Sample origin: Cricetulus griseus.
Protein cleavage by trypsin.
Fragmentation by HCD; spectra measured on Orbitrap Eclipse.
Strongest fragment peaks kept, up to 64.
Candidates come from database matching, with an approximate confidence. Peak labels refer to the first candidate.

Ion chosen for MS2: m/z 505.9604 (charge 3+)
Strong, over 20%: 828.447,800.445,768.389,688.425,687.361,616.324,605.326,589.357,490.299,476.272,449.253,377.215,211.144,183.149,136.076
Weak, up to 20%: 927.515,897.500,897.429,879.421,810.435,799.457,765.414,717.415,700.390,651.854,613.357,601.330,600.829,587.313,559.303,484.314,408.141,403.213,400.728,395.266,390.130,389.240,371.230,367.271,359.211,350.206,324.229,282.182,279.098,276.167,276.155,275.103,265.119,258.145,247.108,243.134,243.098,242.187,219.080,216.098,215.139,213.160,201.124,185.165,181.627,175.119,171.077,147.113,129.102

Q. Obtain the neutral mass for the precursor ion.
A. 1514.859 Da, calculated as (m/z − 1.00728) × 3.

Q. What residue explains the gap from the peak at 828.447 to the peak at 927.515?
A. The gap amounts to 99.068; the matching residue is valine (V) at residue mass 99.068.

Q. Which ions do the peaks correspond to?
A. 147.113 is y1; 276.155 is y2; 389.240 is y3; 476.272 is y4; 589.357 is y5; 688.425 is y6; 242.187 is b2; 371.230 is b3; 484.314 is b4; 613.357 is b5; 700.390 is b6; 828.447 is b7; 927.515 is b8; 129.102 is y1-H2O; 258.145 is y2-H2O; 799.457 is y7-NH3; 810.435 is b7-H2O

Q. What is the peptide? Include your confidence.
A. LKELESQVLSLEK
Estimated probability: 0.99
Likely co-fragmented peptide: LPLAGGVMPR/2 at m/z 505.80, with 175.119 is y1; 211.144 is b2; 324.229 is b3; 395.266 is b4; 403.213 is y3; 559.303 is y5; 616.324 is y6; 687.361 is y7; 800.445 is y8; 897.500 is y9